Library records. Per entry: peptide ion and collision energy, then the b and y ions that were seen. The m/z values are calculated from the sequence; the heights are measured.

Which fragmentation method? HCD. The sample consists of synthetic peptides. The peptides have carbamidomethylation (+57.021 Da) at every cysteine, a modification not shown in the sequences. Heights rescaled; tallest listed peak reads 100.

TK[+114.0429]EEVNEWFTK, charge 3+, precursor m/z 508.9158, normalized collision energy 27
147.11 40 y1
248.16 45 y2
291.16 5 y4++
301.64 8 b4++
344.19 23 b2
351.18 2 b5++
395.23 83 y3
408.20 7 b6++
412.70 9 y6++
472.72 5 b7++
473.24 20 b3
581.31 89 y4
602.28 100 b4
701.35 50 b5
710.35 73 y5
712.35 5 y10++
815.39 18 b6
824.39 98 y6
923.46 4 y7
944.43 14 b7

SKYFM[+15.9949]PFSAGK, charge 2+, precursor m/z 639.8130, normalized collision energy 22
147.11 7 y1
204.13 15 y2
216.13 97 b2
275.17 9 y3
362.20 12 y4
379.20 32 b3
526.27 13 b4
532.25 11 y9++
596.30 14 y10++
606.32 70 y6
673.30 25 b5
753.36 24 y7
900.43 50 y8
917.42 7 b7
1004.45 4 b8
1063.49 100 y9
1075.49 9 b9
1132.51 7 b10

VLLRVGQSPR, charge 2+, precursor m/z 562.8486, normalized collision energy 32
175.12 63 y1
213.16 74 b2
272.17 36 y2
359.20 13 y3
456.77 18 y8++
482.34 32 b4
513.31 12 y9++
544.28 82 y5
581.41 11 b5
643.35 100 y6
766.49 27 b7
853.53 80 b8
950.58 9 b9

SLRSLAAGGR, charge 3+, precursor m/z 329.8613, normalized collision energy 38
175.12 51 y1
179.12 2 b3++
180.60 2 y4++
201.12 11 b2
232.14 14 y2
289.16 100 y3
357.22 60 b3
360.20 95 y4
394.23 4 y8++
431.24 29 y5
444.26 44 b4
450.77 2 y9++
544.32 2 y6
557.34 21 b5
628.38 7 b6
631.35 3 y7

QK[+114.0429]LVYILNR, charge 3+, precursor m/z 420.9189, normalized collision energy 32
175.12 20 y1
201.63 1 y3++
258.17 2 y4++
289.16 24 y2
371.20 4 b2
402.25 100 y3
484.29 9 b3
515.33 51 y4
583.36 7 b4
678.39 31 y5
746.42 7 b5
777.46 3 y6
859.50 2 b6

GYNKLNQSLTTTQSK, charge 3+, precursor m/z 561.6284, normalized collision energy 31
147.11 4 y1
221.09 13 b2
234.14 10 y2
333.18 4 y6++
335.14 3 b3
345.68 5 b6++
362.20 8 y3
409.71 7 b7++
453.23 8 b8++
463.25 20 y4
560.29 2 b10++
564.30 35 y5
576.31 7 b5
665.35 100 y6
674.88 4 y12++
690.36 14 b6
731.90 20 y13++
778.43 28 y7
818.42 8 b7
865.46 20 y8
905.45 10 b8
993.52 2 y9
1018.53 3 b9
1107.56 3 y10
1220.63 2 b11

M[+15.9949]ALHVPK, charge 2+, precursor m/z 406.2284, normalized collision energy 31
147.11 25 y1
219.08 15 b2
240.65 4 y4++
244.17 100 y2
297.19 4 y5++
332.16 16 b3
332.71 3 y6++
333.18 2 b6++
343.23 12 y3
469.22 27 b4
480.29 11 y4
568.29 12 b5
593.38 11 y5
664.41 9 y6

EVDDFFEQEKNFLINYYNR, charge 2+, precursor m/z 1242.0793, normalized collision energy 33
175.12 25 y1
229.12 3 b2
289.16 17 y2
452.23 32 y3
459.17 17 b4
606.24 17 b5
615.29 36 y4
729.33 100 y5
753.31 11 b6
842.42 60 y6
865.93 11 y13++
882.35 11 b7
939.46 17 y14++
955.50 48 y7
1010.41 4 b8
1013.00 25 y15++
1070.51 16 y16++
1102.57 43 y8
1128.02 9 y17++
1139.45 4 b9
1177.56 3 y18++
1216.61 63 y9
1344.71 37 y10
1473.75 15 y11
1601.81 9 y12
1730.85 7 y13

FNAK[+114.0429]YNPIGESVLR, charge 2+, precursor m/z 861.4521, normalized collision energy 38
175.12 23 y1
262.12 34 b2
288.20 6 y2
333.16 11 b3
387.27 4 y3
435.76 1 y8++
474.30 24 y4
475.23 2 b7++
575.29 5 b4
603.35 5 y5
660.37 33 y6
738.36 2 b5
773.45 8 y7
870.50 100 y8
984.55 53 y9
1147.61 61 y10
1389.75 8 y11
1460.79 6 y12

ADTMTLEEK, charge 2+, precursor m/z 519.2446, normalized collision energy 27
147.11 8 y1
187.07 42 b2
276.16 20 y2
288.12 30 b3
375.69 2 y6++
405.20 13 y3
419.16 2 b4
426.21 13 y7++
483.73 1 y8++
518.28 21 y4
520.21 2 b5
619.33 100 y5
750.37 46 y6
851.42 68 y7
966.44 15 y8

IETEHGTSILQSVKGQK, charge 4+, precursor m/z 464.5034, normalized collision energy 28
147.11 11 y1
243.13 29 b2
280.18 2 y5++
305.65 2 b5++
323.70 8 y6++
332.19 15 y3
334.16 2 b6++
387.73 7 y7++
428.20 2 b8++
444.27 21 y8++
461.60 43 y13+++
484.74 2 b9++
500.81 3 y9++
504.61 4 y14+++
538.29 90 y15+++
544.33 7 y10++
559.36 12 y5
570.30 4 b16+++
581.31 100 y16+++
594.85 6 y11++
623.36 27 y12++
646.39 57 y6
691.89 26 y13++
774.45 38 y7
855.38 22 b8
887.53 16 y8
968.47 15 b9
1081.55 1 b10

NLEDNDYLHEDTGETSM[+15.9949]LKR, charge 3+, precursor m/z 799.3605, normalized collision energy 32
175.12 32 y1
228.13 76 b2
357.18 24 b3
376.21 5 y6++
416.30 5 y3
519.77 8 y9++
641.80 5 y11++
650.37 8 y5
710.33 43 y12++
751.41 16 y6
766.87 22 y13++
848.40 22 y14++
880.46 5 y7
905.92 14 y15++
937.48 16 y8
962.94 30 y16++
1020.45 65 y17++
1038.52 19 y9
1084.97 100 y18++
1141.52 3 y19++
1153.55 16 y10
1282.59 19 y11
1419.65 14 y12